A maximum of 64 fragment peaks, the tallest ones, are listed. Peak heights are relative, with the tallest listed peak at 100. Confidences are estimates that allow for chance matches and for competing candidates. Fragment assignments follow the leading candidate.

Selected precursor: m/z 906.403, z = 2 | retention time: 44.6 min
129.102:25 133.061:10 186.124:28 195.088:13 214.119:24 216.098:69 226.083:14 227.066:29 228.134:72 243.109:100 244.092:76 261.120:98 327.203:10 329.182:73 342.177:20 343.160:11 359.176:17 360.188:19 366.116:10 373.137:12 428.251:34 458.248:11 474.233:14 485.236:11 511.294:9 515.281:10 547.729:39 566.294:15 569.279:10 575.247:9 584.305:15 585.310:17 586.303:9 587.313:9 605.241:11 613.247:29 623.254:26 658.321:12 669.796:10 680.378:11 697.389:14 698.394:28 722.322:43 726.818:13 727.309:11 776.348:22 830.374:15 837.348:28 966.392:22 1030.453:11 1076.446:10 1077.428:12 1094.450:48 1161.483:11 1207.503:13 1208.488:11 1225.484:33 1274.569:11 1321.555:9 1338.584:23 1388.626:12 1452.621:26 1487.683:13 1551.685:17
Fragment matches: 133.06 (y1) | 186.12 (int(NV-CO)) | 214.12 (int(NV)) | 228.13 (int(LN)) | 243.11 (y2-H2O) | 244.09 (y2-NH3) | 261.12 (y2) | 327.20 (int(LNV)) | 342.18 (y3-H2O) | 343.16 (y3-NH3) | 359.18 (int(MLN)) | 360.19 (y3) | 366.12 (b3) | 373.14 (int(DEQ)) | 474.23 (y4) | 547.73 (b9++) | 587.31 (y5) | 605.24 (b5-H2O) | 613.25 (b10++) | 623.25 (b5) | 658.32 (b6-CH4SO) | 669.80 (b11++) | 722.32 (b6) | 726.82 (b12++) | 776.35 (b13++) | 837.35 (b7) | 966.39 (b8) | 1030.45 (b9-CH4SO) | 1076.45 (b9-H2O) | 1077.43 (b9-NH3) | 1094.45 (b9) | 1225.48 (b10) | 1321.56 (b11-NH3) | 1338.58 (b11) | 1388.63 (b12-CH4SO) | 1452.62 (b12) | 1487.68 (b13-CH4SO) | 1551.69 (b13)
Suggested sequence: M(+15.99)SMKEVDEQMLNVQN
How sure: 0.60
Lower-ranked matches: MSM(+15.99)KEVDEQMLNVQN 0.35
These differ only in where the modification sits.
Neutral mass: 1810.791 Da

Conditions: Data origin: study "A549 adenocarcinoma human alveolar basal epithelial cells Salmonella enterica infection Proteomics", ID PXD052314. Species listed for the study: Escherichia coli and Homo sapiens. No protease digestion was performed before the peptides were measured. Acquisition details: instrument Orbitrap Exploris 480, fragmentation HCD.